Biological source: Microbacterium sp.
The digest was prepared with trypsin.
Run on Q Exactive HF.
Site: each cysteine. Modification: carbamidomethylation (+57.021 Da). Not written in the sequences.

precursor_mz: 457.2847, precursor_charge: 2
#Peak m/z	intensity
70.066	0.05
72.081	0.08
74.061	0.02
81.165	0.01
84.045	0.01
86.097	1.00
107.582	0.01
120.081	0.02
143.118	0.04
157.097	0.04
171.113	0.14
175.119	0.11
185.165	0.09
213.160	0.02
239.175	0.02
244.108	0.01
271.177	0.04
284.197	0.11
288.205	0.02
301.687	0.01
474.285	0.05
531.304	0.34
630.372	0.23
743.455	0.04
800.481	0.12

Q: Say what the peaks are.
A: 175.119 y1; 288.205 y2; 474.285 y3; 531.304 y4; 630.372 y5; 743.455 y6; 800.481 y7; 171.113 b2; 284.197 b3; 271.177 y2-NH3; 143.118 a2; 157.097 internal VG; 185.165 internal LV-CO; 213.160 internal LV; 244.108 internal GW; 72.081 imm(V); 86.097 imm(L/I)

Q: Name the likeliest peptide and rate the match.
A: LGLVGWLR - firm, 99%

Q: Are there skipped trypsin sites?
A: Count: 0.